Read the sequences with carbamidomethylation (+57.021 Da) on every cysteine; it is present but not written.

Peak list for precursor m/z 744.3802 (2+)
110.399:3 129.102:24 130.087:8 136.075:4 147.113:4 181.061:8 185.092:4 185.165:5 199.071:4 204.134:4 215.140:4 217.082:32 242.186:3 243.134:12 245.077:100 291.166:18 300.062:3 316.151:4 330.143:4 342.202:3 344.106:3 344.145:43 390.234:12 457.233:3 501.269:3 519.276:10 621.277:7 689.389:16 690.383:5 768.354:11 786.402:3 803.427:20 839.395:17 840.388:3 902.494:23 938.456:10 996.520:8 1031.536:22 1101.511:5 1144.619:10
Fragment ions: 147.11: y1 +K | 204.13: y2 +G | 291.17: y3 +S | 390.23: y4 +V | 519.28: y5 +E | 689.39: y7 +GI | 803.43: y8 +N | 902.49: y9 +V | 1031.54: y10 +E | 1144.62: y11 +L | 245.08: b2 +DE | 344.15: b3 +V | 457.23: b4 +L | 129.10: y1-H2O | 130.09: y1-NH3 | 501.27: y5-H2O | 786.40: y8-NH3 | 217.08: a2 | 316.15: a3 | 215.14: internal-LE-CO | 243.13: internal-LE | 342.20: internal-EVL
Top candidate: DEVLEVNGIEVSGK 99%
Modified residues: none | Elemental formula: C63H106N16O25 | Precursor mass error: -3.8 ppm | Bond coverage: 11 of 13 | Protein: Partitioning defective 6 homolog beta (PARD6B, Q9BYG5) | Protein positions: 213-226 | Neutral mass: 1486.746 Da | Order taken from the database: D1-E2, G8-I9

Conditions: organism=Homo sapiens. The fragmentation method was HCD.